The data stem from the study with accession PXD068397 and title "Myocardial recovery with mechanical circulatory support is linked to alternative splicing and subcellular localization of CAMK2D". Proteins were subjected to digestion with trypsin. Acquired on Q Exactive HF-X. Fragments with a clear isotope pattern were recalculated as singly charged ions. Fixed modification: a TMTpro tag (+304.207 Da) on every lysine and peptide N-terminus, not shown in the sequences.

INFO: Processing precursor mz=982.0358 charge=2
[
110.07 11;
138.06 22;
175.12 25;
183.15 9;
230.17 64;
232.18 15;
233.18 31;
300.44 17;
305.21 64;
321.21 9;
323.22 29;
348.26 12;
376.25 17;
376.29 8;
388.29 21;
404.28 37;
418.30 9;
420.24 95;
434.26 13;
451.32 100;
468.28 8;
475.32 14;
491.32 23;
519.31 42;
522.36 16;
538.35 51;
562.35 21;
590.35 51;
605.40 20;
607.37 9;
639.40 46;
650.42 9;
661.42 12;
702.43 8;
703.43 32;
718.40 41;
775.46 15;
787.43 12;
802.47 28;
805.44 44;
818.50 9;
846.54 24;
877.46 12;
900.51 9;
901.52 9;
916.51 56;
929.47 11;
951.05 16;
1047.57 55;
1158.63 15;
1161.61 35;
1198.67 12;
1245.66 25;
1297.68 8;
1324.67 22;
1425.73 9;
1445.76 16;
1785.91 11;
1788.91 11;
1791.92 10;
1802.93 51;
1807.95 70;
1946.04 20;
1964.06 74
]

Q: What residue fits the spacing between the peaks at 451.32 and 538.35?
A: Delta = 87.03; match: serine (S) (residue mass 87.03).

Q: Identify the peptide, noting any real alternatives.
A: DVAQSLENYTSK
Est. probability: 0.99
Not ruled out: none close

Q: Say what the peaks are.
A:
| m/z | ion |
|---|---|
| 451.32 | y1+ +K |
| 538.35 | y2+ +S |
| 639.40 | y3+ +T |
| 802.47 | y4+ +Y |
| 916.51 | y5+ +N |
| 1158.63 | y7+ +LE |
| 1245.66 | y8+ +S |
| 420.24 | b1+ +D |
| 519.31 | b2+ +V |
| 590.35 | b3+ +A |
| 718.40 | b4+ +Q |
| 805.44 | b5+ +S |
| 1047.57 | b7+ +LE |
| 1161.61 | b8+ +N |
| 1324.67 | b9+ +Y |
| 1425.73 | b10+ +T |
| 787.43 | b5-H2O+ |
| 900.51 | b6-H2O+ |
| 491.32 | a2+ |
| 562.35 | a3+ |
| 305.21 | whole tag |
| 901.52 | b6-H2O+ isotope |